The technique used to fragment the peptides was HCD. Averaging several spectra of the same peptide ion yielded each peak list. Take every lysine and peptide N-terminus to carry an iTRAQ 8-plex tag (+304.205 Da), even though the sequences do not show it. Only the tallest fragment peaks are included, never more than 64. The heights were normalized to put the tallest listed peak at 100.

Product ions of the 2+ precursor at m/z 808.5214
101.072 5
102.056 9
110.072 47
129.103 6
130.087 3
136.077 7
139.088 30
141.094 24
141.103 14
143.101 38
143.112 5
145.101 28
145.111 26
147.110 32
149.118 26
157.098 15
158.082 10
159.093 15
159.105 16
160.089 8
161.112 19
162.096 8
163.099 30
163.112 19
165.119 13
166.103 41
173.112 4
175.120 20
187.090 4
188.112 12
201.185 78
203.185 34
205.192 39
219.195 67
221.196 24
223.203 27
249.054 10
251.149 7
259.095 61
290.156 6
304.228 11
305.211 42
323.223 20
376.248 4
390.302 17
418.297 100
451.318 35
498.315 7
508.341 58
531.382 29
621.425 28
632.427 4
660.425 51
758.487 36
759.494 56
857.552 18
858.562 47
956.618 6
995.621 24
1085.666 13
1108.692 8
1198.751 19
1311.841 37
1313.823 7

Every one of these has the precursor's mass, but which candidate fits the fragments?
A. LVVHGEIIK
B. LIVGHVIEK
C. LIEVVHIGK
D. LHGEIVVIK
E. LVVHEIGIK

C: LIEVVHIGK.

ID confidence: 0.99
Peak identities: 102.056 is imm. E | 110.072 is imm. H | 305.211 is tag ion | 390.302 is a1 | 418.297 is b1 | 451.318 is y1 | 498.315 is b6 2+ | 508.341 is y2 | 531.382 is b2 | 621.425 is y3 | 632.427 is a3 | 660.425 is b3 | 758.487 is y4 | 759.494 is b4 | 857.552 is y5 | 858.562 is b5 | 956.618 is y6 | 995.621 is b6 | 1085.666 is y7 | 1198.751 is y8